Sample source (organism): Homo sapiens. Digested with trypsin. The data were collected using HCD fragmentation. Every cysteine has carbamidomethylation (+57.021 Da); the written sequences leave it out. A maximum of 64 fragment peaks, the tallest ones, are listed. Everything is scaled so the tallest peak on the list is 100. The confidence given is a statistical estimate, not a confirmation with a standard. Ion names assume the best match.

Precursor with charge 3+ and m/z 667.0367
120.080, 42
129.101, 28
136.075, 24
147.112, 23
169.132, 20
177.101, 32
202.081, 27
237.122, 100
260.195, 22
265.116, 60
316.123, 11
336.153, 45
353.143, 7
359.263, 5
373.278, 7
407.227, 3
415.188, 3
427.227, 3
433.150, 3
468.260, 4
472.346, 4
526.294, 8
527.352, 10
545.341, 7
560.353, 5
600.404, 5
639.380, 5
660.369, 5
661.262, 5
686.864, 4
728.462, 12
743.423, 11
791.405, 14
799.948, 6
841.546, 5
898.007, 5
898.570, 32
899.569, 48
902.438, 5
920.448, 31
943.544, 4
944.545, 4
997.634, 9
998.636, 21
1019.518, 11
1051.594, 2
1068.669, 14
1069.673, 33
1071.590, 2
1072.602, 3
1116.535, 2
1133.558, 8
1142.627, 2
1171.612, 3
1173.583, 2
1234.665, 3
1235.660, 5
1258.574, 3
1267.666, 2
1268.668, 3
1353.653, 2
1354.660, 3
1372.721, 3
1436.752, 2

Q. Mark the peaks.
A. 147.11 y1, 260.20 y2, 359.26 y3, 527.35 y5, 743.42 y7, 943.54 y9, 1072.60 y10, 1235.66 y11, 1372.72 y12, 686.86 y12^2, 799.95 y14^2, 898.01 y16^2, 129.10 y1-18, 639.38 y6-17, 177.10 a2, 560.35 int(PVLLH), 120.08 Imm-F, 136.08 Imm-Y, 944.55 y9 iso1

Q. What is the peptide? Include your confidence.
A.
- GFPVLLHYQ(+0.98)TVSEPAVIK: 0.95

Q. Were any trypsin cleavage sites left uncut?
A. The peptide contains none.

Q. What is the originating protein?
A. HBS1-like protein (HBS1L, Q9Y450), residues 597 to 614.

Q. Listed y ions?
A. y1, y2, y3, y5, y7, y9, y10, y11, y12, y14 and y16.